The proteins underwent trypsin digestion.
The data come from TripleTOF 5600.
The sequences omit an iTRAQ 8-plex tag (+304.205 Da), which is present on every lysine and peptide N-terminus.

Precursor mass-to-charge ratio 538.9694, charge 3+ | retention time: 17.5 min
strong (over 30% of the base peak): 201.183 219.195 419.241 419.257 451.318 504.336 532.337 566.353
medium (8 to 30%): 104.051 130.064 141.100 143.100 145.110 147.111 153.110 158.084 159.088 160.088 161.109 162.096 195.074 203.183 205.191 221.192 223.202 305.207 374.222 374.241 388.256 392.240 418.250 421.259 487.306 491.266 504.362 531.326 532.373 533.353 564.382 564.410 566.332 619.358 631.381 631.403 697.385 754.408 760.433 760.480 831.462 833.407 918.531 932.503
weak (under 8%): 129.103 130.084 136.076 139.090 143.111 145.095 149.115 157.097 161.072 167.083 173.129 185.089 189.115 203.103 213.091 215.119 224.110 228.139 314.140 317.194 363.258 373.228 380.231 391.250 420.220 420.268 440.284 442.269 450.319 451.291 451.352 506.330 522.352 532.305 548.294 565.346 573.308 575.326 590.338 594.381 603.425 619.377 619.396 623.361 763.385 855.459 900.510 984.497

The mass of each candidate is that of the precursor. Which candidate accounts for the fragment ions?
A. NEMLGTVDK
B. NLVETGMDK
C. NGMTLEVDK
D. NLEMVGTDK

B (NLVETGMDK).

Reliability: very strong
Fragment ions: Imm-M at 104.05; tag ion at 305.21; a1 at 391.25; b1 at 419.26; y1 at 451.32; a2 at 504.34; b2 at 532.34; y2 at 566.35; a3 at 603.43; b3 at 631.40; y3 at 697.39; y4 at 754.41; b4 at 760.43; y5 at 855.46; b6-H2O at 900.51; b6 at 918.53; y6 at 984.50